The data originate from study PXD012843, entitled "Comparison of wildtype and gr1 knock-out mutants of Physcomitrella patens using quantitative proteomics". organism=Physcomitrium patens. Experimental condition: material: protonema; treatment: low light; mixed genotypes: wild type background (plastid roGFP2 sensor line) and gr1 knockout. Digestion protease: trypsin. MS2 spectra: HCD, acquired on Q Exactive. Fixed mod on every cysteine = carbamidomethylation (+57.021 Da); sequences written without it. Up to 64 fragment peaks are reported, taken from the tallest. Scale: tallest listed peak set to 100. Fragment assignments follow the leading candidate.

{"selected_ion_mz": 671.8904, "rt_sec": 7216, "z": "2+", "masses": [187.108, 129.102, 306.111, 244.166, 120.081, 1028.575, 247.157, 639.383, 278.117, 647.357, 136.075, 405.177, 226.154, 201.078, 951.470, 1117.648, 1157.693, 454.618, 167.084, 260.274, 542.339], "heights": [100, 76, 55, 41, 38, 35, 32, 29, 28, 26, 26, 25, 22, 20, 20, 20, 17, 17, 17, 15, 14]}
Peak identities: 187.108 -> y2 +PA, 226.154 -> b2 +KP, 639.383 -> b6, 1028.575 -> b9 +EFL, 120.081 -> imm(F)
Peptide candidates: {"KPVSINEFLKPA": "very likely"}
Modified residues: none
Formula: C63H103N15O17
Calculated mass: 1341.7656 Da
Precursor error: +0.5 ppm
Cleavages seen: 4 of 11
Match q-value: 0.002